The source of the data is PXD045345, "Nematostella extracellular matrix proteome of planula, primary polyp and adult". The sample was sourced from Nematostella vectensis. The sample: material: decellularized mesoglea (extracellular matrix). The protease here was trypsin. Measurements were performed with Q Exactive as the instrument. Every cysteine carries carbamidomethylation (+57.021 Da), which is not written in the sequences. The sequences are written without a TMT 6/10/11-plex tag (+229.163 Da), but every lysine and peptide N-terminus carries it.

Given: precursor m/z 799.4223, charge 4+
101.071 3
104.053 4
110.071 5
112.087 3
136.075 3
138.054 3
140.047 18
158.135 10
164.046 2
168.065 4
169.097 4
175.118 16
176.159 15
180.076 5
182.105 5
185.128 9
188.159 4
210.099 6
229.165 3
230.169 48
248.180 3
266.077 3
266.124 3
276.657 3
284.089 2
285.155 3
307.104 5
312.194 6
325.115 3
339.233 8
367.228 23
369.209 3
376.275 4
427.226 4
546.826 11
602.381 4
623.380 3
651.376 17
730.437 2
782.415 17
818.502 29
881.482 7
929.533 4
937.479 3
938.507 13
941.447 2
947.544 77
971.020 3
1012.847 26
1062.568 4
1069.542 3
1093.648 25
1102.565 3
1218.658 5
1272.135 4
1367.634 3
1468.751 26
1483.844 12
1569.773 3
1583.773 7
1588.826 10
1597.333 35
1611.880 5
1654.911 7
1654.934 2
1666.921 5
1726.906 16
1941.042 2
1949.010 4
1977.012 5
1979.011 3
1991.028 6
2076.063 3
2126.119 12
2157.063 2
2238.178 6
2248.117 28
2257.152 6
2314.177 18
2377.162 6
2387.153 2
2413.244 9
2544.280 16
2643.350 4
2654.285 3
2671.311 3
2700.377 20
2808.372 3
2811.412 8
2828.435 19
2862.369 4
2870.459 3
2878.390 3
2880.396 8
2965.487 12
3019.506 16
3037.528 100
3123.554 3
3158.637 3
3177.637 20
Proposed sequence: HQGVMVGMGQKDSYVGDEAQSKR
Probability: 0.99
Other possibilities: nothing close
Modifications: only the fixed ones | Calculated monoisotopic mass: 3193.6581 Da | Error: +0.6 ppm | Bond coverage: 17 of 22 | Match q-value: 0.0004 | Measured neutral mass: 3193.660 Da
Peak identities: 101.071 -> imm Q, 104.053 -> imm M, 110.071 -> imm H, 112.087 -> imm R-NH3, 136.075 -> imm Y, 175.118 -> y1, 230.169 -> cleaved tag, 276.657 -> b3++, 285.155 -> QGV internal, 339.233 -> a1, 367.228 -> b1, 602.381 -> y3-NH3, 623.380 -> a4, 651.376 -> b4, 730.437 -> y4-NH3, 782.415 -> b5, 818.502 -> y5, 881.482 -> b6, 929.533 -> y6-H2O, 938.507 -> b7, 947.544 -> y6, 971.020 -> y13++, 1062.568 -> y7, 1069.542 -> b8, 1102.565 -> y8-NH3, 1218.658 -> y9, 1468.751 -> y11, 1583.773 -> y12, 1611.880 -> b11, 1726.906 -> b12, 1941.042 -> y13, 1949.010 -> a14, 1977.012 -> b14, 2076.063 -> b15, 2126.119 -> y15, 2248.117 -> b17, 2257.152 -> y16, 2314.177 -> y17, 2377.162 -> b18, 2413.244 -> y18, 2544.280 -> y19, 2643.350 -> y20, 2700.377 -> y21, 2811.412 -> y22-NH3, 2828.435 -> y22